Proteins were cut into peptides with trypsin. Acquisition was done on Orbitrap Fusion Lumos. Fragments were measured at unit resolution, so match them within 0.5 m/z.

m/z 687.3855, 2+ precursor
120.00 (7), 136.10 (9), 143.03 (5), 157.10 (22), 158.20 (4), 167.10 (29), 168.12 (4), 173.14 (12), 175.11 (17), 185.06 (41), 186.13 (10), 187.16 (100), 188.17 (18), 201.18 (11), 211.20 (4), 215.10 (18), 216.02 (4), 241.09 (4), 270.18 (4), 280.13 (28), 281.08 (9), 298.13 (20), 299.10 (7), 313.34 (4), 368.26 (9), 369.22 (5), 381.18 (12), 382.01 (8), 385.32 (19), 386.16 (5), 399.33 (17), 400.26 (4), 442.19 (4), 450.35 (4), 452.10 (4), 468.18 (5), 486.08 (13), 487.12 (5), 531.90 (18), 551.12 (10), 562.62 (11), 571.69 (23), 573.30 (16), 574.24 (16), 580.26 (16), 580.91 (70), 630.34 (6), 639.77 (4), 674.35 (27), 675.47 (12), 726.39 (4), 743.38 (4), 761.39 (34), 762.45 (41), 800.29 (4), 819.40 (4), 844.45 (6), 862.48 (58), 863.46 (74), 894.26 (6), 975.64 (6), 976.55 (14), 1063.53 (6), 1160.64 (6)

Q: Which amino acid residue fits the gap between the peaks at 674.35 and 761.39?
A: A difference of 87.04 is observed; it matches serine (S), residue mass 87.03.

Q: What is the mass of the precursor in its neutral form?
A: Take the m/z, subtract 1.00728, multiply what remains by 2, and you get 1372.756 Da.

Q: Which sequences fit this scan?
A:
1. TIPSLTSTSTPLR | very strong, 99%

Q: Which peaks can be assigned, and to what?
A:
175.11	y_1
385.32	y_3
573.30	y_5
674.35	y_6
761.39	y_7
862.48	y_8
975.64	y_9
531.90	y_10^2
580.26	y_11^2
215.10	b_2
399.33	b_4
157.10	y_1-H2O
270.18	y_2-H2O
368.26	y_3-NH3
468.18	y_4-H2O
743.38	y_7-H2O
844.45	y_8-H2O
381.18	b_4-H2O
187.16	a_2
386.16	y_3 isotope
400.26	b_4 isotope
675.47	y_6 isotope

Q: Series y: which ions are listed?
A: y1, y3, y5, y6, y7, y8, y9, y10 and y11.

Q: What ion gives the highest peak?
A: m/z 187.16 corresponds to a_2, i.e. the first 2 residues (TI), charge 1+, minus CO.

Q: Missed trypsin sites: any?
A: Zero missed sites.

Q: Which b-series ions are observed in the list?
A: b2 and b4.